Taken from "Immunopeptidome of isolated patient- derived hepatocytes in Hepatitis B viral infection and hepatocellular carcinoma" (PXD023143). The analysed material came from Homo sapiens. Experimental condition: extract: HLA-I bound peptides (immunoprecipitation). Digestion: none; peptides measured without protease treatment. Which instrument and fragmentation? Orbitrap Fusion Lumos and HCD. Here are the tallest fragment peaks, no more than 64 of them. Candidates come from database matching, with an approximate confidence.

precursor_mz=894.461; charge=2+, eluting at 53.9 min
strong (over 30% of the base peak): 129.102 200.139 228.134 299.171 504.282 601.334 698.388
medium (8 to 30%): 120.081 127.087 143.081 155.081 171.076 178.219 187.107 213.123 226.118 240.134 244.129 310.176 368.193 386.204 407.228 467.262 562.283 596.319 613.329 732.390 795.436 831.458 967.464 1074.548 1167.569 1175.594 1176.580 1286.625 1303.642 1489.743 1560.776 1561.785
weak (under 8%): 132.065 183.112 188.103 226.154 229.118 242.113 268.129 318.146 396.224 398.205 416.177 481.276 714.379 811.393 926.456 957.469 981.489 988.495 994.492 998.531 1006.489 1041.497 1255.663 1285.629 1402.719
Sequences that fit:
* NIASVQTNEVGLKQADT (prob. 99%)
Calculated mass: 1786.9061 Da | Explained intensity: 45% | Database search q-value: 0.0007 | From protein: Carbamoyl-phosphate synthase [ammonia], mitochondrial (CPS1, P31327) | Protein positions: 465-481 | Protein's organism: Homo sapiens | Observed mass: 1786.907 Da | Order taken from the database: N1-I2, N8-E9, G11-L12, K13-T17
Assigned peaks:
ion	m/z
int(SV)	187.107
a2	200.139
b2	228.134
int(EV)	229.118
b3	299.171
b4-H2O	368.193
b4	386.204
y8-H2O 2+	407.228
y4-H2O	416.177
b5-H2O	467.262
y5	562.283
b6	613.329
b7	714.379
y7	732.390
b8-NH3	811.393
y8	831.458
b9	957.469
y10	1074.548
y11	1175.594
y12-H2O	1285.629
y12-NH3	1286.625
y12	1303.642
y13	1402.719
y14	1489.743
y15	1560.776
y15 isotope	1561.785